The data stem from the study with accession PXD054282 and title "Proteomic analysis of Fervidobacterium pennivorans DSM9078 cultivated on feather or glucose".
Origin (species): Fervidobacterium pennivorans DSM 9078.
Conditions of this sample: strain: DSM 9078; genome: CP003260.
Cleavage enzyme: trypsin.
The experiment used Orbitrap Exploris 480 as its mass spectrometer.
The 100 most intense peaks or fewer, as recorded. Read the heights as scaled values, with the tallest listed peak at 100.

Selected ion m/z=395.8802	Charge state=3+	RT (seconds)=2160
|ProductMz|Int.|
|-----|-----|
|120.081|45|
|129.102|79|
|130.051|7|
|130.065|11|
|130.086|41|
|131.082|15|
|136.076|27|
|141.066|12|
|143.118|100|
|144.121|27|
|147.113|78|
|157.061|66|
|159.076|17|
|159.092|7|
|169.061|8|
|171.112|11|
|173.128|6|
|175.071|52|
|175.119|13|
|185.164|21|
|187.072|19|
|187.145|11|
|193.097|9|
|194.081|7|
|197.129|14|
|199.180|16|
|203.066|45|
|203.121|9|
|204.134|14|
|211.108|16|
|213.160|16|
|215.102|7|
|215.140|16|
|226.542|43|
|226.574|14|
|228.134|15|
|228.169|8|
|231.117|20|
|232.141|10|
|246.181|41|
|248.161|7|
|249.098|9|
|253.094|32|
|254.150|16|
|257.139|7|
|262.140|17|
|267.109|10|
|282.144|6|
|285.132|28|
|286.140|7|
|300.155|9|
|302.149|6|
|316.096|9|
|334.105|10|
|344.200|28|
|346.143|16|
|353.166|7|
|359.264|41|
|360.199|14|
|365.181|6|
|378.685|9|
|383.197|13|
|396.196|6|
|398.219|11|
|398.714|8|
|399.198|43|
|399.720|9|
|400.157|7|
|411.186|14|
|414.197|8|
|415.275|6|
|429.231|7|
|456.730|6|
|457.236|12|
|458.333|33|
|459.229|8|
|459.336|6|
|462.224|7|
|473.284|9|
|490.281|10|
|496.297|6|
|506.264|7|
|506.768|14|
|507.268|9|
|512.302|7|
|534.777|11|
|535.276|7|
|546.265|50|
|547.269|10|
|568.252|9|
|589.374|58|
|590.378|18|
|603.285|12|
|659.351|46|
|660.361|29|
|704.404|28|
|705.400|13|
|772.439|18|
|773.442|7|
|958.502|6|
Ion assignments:
  147.113 y1
  262.140 y2
  399.198 y3
  546.265 y4
  659.351 y5
  772.439 y6
  958.502 y8
  228.134 b2
  414.197 b4
  129.102 y1-H2O
  130.086 y1-NH3
  534.777 y9-H2O(2+)
  211.108 b2-NH3
  282.144 internal-GEI-H2O
  300.155 internal-GEI
  398.219 internal-LFH
  120.081 immonium F
  535.276 y9-H2O(2+) isotope
  547.269 y4 isotope
  773.442 y6 isotope
Candidates:
- VQGEILFHDK (99%)
Elemental formula: C54H84N14O16
Calculated monoisotopic mass: 1184.6190 Da
Bond coverage: 7 of 9
Source protein: Phosphate ABC transporter ATP-binding protein, PhoT family (Ferpe_1797, H9UEA7)
Organism: Fervidobacterium pennivorans
Order not fixed by the main ion series: V1-Q2, G3-E4